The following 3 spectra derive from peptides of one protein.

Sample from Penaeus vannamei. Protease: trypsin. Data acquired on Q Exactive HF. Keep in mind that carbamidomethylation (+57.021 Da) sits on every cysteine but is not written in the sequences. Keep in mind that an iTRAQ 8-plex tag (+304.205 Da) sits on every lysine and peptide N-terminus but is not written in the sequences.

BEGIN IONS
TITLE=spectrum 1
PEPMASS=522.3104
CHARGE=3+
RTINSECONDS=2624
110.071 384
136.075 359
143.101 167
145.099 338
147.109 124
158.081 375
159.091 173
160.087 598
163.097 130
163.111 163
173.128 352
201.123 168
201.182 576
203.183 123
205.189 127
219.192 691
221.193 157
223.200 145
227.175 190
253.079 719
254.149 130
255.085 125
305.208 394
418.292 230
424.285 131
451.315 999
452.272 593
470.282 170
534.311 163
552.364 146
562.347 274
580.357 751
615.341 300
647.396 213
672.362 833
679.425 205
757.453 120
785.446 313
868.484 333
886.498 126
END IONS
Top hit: FYGLTVEK
Confidence in the match: 99%
Not ruled out: none
Fragment matches: y1 = 451.315; y2 = 580.357; y3 = 679.425; b2 = 615.341; b3 = 672.362; b4 = 785.446; b5 = 886.498; y2-H2O = 562.347; b5-H2O = 868.484; a1 = 424.285; a4 = 757.453; imm(Y) = 136.075

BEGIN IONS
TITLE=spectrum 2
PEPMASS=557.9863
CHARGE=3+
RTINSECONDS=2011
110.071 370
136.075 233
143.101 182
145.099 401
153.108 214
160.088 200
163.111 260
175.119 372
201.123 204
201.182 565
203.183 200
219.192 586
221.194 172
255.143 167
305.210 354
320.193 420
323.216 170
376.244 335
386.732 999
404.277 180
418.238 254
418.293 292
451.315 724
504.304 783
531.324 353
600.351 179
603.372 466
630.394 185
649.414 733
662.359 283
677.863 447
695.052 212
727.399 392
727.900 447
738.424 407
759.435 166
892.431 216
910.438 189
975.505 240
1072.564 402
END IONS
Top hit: LEDM(ox)TLPTK
Confidence in the match: 98%
Not ruled out: none
Fragment matches: y1 = 451.315; y3 = 649.414; b1 = 418.293; b3 = 662.359; b5 = 910.438; b5-H2O = 892.431; whole tag = 305.210

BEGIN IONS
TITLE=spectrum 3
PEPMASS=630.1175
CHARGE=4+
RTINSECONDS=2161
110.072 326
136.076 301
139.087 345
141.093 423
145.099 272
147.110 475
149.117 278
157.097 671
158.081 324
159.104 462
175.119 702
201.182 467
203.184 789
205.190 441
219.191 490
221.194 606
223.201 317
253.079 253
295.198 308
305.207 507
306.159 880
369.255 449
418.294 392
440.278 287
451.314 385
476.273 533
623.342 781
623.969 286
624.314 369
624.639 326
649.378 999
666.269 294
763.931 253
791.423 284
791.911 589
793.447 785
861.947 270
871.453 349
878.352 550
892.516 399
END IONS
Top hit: GNFIGVVTQPDDKSK
Confidence in the match: 99%
Not ruled out: none
Fragment matches: y1 = 451.314; y6(2+) = 649.378; y8(2+) = 763.931; b2 = 476.273; b3 = 623.342; b5 = 793.447; b6 = 892.516

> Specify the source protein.
Peptidase M28 domain-containing protein (C7M84_012066, A0A423SZU1).

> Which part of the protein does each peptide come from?
FYGLTVEK (62-69), GNFIGVVTQPDDKSK (239-253), LEDMTLPTK (274-282).

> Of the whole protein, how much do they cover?
A total of 32 of 399 residues (8%).